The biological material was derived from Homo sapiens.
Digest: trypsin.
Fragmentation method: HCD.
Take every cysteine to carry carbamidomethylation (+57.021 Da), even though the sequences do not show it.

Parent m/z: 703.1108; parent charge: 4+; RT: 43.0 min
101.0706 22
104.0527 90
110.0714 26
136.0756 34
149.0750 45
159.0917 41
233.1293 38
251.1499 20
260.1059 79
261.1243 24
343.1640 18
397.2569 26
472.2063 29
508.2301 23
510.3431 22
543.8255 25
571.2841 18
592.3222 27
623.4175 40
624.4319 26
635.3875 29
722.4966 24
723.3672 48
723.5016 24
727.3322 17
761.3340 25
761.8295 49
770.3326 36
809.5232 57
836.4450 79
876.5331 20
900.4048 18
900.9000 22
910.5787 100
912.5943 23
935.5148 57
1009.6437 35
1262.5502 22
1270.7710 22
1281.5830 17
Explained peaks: 397.2569 [y3 +HIK]; 510.3431 [y4 +L]; 623.4175 [y5 +I]; 722.4966 [y6 +V]; 809.5232 [y7 +S]; 910.5787 [y8 +T]; 1009.6437 [y9 +V]; 635.3875 [y11²⁺ +PY]; 260.1059 [b2 +MQ]; 770.3326 [b13²⁺]; 900.4048 [b15²⁺ +PY]; 761.3340 [b13-H2O²⁺]; 761.8295 [b13-NH3²⁺]; 233.1293 [int PY-CO]; 251.1499 [int LH]; 261.1243 [int PY]; 343.1640 [int NVE]; 101.0706 [Q immonium]; 104.0527 [M immonium]; 110.0714 [H immonium]; 136.0756 [Y immonium]; 159.0917 [W immonium]; 723.5016 [y6+i]; 900.9000 [b15²⁺+i]
Best match: MQWQNVEHVGDQSPYVTSVILHIK picked at isotope +1
Est. probability: 90%
Close rivals: nothing close
Theoretical neutral mass: 2807.4065 Da
Matched intensity: 64%
Bond coverage: 9 of 23
Protein match: Vacuolar protein sorting-associated protein 53 homolog (VPS53, Q5VIR6)
Residues: 623-646
Taxon: Homo sapiens
Neutral mass: 2808.414 Da (M+1 peak)
Order taken from the database: M1-Q2, W3-S13, P14-Y15, H22-K24